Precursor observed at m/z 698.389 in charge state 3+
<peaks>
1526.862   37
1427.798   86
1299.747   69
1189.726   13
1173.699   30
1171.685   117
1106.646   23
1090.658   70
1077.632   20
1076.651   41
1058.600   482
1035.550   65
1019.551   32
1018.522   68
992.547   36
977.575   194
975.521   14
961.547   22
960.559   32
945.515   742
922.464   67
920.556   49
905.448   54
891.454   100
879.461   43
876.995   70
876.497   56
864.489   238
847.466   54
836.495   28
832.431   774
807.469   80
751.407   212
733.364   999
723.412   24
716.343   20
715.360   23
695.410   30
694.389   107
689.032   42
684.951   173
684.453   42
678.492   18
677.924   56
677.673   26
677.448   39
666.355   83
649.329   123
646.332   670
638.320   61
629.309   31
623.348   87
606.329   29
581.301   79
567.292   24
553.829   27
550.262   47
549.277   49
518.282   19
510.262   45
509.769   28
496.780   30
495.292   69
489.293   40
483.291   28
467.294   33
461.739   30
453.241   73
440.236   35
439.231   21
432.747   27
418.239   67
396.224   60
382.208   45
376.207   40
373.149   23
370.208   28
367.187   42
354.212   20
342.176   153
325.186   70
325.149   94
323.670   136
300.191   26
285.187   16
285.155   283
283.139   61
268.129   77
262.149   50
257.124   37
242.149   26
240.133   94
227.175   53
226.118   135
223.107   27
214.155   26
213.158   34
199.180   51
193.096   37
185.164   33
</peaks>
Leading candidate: (carb)-QLGPQVQQIILVSPMGVSR, probability 99%
Intensity explained: 72% | Backbone bonds with an ion: 16 of 18 | Source protein: General vesicular transport factor p115 (USO1, O60763) | Residues: 152-170 | Organism: Homo sapiens | Neutral mass: 2092.145 Da
Identified fragments:
| m/z | ion |
|---|---|
| 733.364 | y7 |
| 832.431 | y8 |
| 945.515 | y9 |
| 646.332 | y6 |
| 1058.600 | y10 |
| 285.155 | b2 |
| 342.176 | b3 |
| 323.670 | y6²⁺ |
| 226.118 | PQ internal |
| 649.329 | b6-NH3 |
| 1171.685 | y11 |
| 694.389 | PQVQQI internal |
| 325.149 | b3-NH3 |
| 1427.798 | y13 |
| 666.355 | b6 |
| 581.301 | PQVQQ internal |
| 268.129 | b2-NH3 |
| 453.241 | PQVQ internal |
| 325.186 | PQV internal |
| 876.995 | y16²⁺ iso1 |
| 1299.747 | y12 |
| 1018.522 | b9-NH3 |
| 922.464 | b8 |
| 418.239 | y4 |
| 1035.550 | b9 |
| 283.139 | GPQ internal |
| 396.224 | LGPQ internal |
| 876.497 | y16²⁺ |
| 905.448 | b8-NH3 |
| 227.175 | II internal |
| 199.180 | II-CO internal |
| 262.149 | y2 |
| 549.277 | y5 |
| 550.262 | b5-NH3 |
| 382.208 | GPQV internal |
| 367.187 | y7²⁺ |
| 257.124 | QQ internal |
| 1526.862 | y14 |
| 213.158 | LV internal |
| 185.164 | LV-CO internal |
| 629.309 | y6-NH3 |
| 483.291 | QQII internal |
| 370.208 | QQI internal |
| 242.149 | QI internal |
| 214.155 | QI-CO internal |
| 300.191 | LVS internal |
| 567.292 | b5 |
| 715.360 | y7-H2O |
| 961.547 | y18²⁺ |
| 439.231 | b4 |
| 716.343 | y7-NH3 |

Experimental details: Sample organism: Homo sapiens. Sample details: strain: BT-474; material: cultured breast cancer cells; extract: full proteome, hydrophilic strong anion exchange fractionation; fraction: 1. The peptides result from digestion with trypsin. The experiment used HCD for fragmentation.